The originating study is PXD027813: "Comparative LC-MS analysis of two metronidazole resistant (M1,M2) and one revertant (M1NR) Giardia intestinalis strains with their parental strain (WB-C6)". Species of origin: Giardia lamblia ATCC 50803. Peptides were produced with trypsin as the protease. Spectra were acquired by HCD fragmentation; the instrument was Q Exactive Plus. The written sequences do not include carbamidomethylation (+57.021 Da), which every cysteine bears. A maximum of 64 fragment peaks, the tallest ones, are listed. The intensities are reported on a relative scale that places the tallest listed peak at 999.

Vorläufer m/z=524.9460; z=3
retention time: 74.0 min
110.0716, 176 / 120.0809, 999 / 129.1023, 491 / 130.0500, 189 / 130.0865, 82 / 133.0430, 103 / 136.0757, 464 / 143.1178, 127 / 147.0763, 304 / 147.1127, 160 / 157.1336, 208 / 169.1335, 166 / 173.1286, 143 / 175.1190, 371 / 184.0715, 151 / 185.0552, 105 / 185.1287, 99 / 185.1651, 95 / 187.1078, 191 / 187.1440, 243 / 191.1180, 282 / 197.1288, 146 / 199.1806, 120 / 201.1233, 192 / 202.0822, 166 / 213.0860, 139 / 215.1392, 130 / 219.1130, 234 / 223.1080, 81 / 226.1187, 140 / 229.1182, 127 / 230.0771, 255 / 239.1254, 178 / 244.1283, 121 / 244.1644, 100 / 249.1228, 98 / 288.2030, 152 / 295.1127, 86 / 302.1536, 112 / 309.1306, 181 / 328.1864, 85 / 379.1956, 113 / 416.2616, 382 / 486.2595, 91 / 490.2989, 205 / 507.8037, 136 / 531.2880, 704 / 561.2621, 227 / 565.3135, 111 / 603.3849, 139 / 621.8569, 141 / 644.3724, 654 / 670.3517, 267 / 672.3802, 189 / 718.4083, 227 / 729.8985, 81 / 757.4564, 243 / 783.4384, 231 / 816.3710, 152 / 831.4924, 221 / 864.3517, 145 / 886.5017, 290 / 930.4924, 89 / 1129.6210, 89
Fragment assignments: 175.12: y1; 288.20: y2; 416.26: y3; 531.29: y4; 644.37: y5; 757.46: y6; 886.50: y7; 507.80: y8²⁺; 1129.62: y9; 565.31: y9²⁺; 621.86: y10²⁺; 672.38: y11²⁺; 729.90: y12²⁺; 230.08: b2; 816.37: b7; 202.08: a2; 486.26: internal-LDKE
First choice: NDTLDKEILDQIR - 0.99
Theoretical neutral mass: 1571.8155 Da
Intensity explained: 32%
Source protein: 40S ribosomal protein S8 (GL50803_005845, A8B252)
Location: 124-136
Organism: Giardia intestinalis
Stretches of unproven order: none